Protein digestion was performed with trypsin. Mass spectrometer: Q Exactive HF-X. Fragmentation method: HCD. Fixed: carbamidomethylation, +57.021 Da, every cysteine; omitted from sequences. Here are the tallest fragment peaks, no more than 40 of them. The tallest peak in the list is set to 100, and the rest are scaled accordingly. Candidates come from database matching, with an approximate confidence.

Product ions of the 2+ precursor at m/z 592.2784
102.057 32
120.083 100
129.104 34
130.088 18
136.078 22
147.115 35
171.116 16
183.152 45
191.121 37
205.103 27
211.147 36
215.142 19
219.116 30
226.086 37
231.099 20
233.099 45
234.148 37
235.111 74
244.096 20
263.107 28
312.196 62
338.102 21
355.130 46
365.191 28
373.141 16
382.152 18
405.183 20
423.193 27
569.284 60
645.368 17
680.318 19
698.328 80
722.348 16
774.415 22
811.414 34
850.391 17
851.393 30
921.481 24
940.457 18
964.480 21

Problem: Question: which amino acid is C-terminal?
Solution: Lysine, K.

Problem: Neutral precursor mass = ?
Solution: (m/z − 1.00728) × 2 = 1182.542 Da.

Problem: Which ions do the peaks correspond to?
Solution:
102.057: a1
120.083: imm. F
129.104: y1-18
130.088: y1-17
147.115: y1
226.086: b2-18
234.148: y2
244.096: b2
355.130: b3-18
365.191: y3
373.141: b3
569.284: y5
680.318: y6-18
698.328: y6
811.414: y7
940.457: y8

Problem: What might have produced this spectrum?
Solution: ENEIEGFMSK (confidence 0.99)

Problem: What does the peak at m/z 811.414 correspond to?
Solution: The peak at m/z 811.414 is the ion y7, which here means the last 7 residues (IEGFMSK), charge 1+.

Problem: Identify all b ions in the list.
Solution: b2 and b3.

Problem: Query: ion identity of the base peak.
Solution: You are looking at imm. F at m/z 120.083, which corresponds to the immonium ion of phenylalanine.